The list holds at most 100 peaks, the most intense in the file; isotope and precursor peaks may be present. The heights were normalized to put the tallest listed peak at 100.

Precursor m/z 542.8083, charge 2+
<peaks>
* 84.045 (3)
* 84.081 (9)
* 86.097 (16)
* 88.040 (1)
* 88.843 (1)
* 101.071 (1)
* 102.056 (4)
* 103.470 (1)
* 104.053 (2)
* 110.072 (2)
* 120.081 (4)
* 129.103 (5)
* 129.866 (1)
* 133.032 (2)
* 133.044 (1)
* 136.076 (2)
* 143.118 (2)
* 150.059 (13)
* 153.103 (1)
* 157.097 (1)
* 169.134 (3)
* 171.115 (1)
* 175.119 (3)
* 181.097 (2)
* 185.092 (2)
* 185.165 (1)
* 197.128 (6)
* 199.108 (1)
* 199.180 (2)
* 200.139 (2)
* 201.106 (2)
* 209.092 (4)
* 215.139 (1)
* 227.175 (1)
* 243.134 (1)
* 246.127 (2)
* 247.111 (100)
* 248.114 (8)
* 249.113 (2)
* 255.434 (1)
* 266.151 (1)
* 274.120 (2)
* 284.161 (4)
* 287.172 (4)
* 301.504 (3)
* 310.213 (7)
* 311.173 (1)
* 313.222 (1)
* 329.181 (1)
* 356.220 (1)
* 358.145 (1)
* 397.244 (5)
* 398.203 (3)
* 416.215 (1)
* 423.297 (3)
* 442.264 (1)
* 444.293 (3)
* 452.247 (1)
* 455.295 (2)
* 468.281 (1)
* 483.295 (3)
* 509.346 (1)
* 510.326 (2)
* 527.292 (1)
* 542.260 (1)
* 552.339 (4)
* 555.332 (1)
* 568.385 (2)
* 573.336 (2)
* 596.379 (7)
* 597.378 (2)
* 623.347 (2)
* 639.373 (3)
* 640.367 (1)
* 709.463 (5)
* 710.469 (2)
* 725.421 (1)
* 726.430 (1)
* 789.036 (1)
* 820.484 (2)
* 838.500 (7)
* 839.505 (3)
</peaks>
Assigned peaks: immonium E-H2O = 84.045; immonium K-NH3 = 84.081; immonium L/I = 86.097; immonium E = 102.056; immonium M = 104.053; y1 = 150.059; int. SP-CO = 157.097; int. PV-CO = 169.134; int. SP = 185.092; int. PV = 197.128; int. LL-CO = 199.180; b2 = 200.139; int. LE-CO = 215.139; int. LL = 227.175; int. LE = 243.134; y2 = 247.111; y2 isotope = 248.114; int. SPV-H2O = 266.151; int. SPV = 284.161; b3 = 287.172; int. PVL = 310.213; int. LLE = 356.220; y3-H2O = 358.145; int. SPVL = 397.244; int. PVLL = 423.297; a5 = 455.295; b9++ = 468.281; b5 = 483.295; int. PVLLE = 552.339; a6 = 568.385; b6 = 596.379; b6 isotope = 597.378; b7 = 709.463; b7 isotope = 710.469; b8-H2O = 820.484; b8 = 838.500; b8 isotope = 839.505
Peptide matches:
1. KASPVLLEPM	99%
PTMs: none
Calculated mass: 1083.5998 Da
Mass error: +2.1 ppm
Share of listed intensity explained: 75%
Bonds covered: 7 of 9
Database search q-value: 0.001
Observed mass: 1083.602 Da

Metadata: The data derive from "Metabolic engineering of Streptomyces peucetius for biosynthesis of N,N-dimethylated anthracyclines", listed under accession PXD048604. The biological source of the sample is Streptomyces peucetius subsp. caesius. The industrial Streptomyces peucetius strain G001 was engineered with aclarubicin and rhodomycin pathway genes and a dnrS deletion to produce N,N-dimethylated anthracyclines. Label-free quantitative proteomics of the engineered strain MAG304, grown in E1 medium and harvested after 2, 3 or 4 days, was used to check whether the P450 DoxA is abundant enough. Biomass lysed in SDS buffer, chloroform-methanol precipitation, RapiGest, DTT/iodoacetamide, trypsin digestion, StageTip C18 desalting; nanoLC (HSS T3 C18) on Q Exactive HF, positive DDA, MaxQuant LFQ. Proteins were digested with trypsin. MS2 spectra: HCD, acquired on Q Exactive HF.